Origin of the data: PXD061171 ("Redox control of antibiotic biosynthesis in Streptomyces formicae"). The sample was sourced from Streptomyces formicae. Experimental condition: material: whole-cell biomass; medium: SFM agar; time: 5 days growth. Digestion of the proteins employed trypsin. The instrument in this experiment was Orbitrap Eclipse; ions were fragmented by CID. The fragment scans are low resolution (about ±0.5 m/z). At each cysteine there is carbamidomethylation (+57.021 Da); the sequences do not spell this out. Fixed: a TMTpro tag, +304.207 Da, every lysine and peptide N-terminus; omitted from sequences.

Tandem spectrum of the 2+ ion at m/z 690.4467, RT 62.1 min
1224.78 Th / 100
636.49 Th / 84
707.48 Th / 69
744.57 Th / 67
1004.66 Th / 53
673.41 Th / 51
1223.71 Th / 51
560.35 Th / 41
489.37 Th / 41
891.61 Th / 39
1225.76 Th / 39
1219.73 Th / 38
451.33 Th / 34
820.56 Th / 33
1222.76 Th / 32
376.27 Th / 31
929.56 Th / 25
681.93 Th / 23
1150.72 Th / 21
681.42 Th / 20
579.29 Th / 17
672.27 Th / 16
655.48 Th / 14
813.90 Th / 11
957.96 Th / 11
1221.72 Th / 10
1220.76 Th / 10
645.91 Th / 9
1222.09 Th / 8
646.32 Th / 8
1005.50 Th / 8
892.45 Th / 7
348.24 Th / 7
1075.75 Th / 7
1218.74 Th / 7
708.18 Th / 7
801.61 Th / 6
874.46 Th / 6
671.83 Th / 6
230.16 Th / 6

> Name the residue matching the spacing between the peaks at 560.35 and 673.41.
The interval measures 113.06 and matches leucine or isoleucine (L/I), residue mass 113.08.

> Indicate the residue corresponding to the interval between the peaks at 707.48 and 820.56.
A residue mass of 113.08, that of leucine or isoleucine (L/I), matches the observed gap of 113.08.

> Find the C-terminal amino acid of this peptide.
Lysine, i.e. K.

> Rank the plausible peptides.
ALALAGQK - 0.99

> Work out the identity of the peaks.
| m/z | ion |
|---|---|
| 451.33 | y1 |
| 579.29 | y2 |
| 636.49 | y3 |
| 707.48 | y4 |
| 820.56 | y5 |
| 891.61 | y6 |
| 1004.66 | y7 |
| 376.27 | b1 |
| 489.37 | b2 |
| 560.35 | b3 |
| 673.41 | b4 |
| 744.57 | b5 |
| 801.61 | b6 |
| 929.56 | b7 |
| 874.46 | y6-NH3 |
| 655.48 | b4-H2O |
| 348.24 | a1 |
| 681.42 | precursor-H2O++ |
| 892.45 | y6 isotope |
| 1005.50 | y7 isotope |

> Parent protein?
N5,N10-methylenetetrahydromethanopterin reductase-related protein (KY5_6757, A0A291QK15), residues 157 to 164; number of other genes with the same peptide: 1.

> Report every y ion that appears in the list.
y1, y2, y3, y4, y5, y6 and y7.